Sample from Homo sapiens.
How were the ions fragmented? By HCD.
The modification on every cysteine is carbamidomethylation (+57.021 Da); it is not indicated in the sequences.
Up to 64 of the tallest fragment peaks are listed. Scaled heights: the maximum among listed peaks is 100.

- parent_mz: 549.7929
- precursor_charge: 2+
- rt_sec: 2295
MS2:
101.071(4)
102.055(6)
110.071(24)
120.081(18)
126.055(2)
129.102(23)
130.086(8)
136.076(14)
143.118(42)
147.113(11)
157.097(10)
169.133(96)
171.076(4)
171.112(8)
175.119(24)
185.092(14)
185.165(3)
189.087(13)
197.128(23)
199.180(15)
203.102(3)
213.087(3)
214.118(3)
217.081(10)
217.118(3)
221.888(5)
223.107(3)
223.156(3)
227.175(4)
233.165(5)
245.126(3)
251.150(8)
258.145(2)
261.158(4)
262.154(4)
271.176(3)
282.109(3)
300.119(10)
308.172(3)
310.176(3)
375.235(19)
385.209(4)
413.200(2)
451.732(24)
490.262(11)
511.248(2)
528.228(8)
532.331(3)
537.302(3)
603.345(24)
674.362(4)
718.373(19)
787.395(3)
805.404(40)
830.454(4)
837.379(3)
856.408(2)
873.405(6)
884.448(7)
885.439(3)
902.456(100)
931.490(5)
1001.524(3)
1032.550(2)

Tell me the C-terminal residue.
Arginine, symbol R.

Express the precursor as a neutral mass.
From (m/z − 1.00728) × 2 we get 1097.571 Da.

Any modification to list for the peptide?
The answer is no.

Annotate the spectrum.
y1 (175.119) | y2 (262.154) | y3 (375.235) | y4 (490.262) | y5 (603.345) | y6 (718.373) | y7 (805.404) | y8 (902.456) | y8(2+) (451.732) | y9 (1001.524) | b2 (197.128) | y2-NH3 (245.126) | y7-H2O (787.395) | y8-H2O (884.448) | a2 (169.133) | int. PS-CO (157.097) | int. PS (185.092) | int. PSD-H2O (282.109) | int. PSD (300.119) | int. PSDI (413.200) | int. PSDID (528.228)

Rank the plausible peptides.
PVPSDIDISR (confidence 0.99)

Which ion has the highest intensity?
The ion y8 accounts for m/z 902.456: the last 8 residues (PSDIDISR), charge 1+.

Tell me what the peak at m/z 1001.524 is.
m/z: 1001.524 | Ion: y9 | Description: the last 9 residues (VPSDIDISR), charge 1+

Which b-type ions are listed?
b2.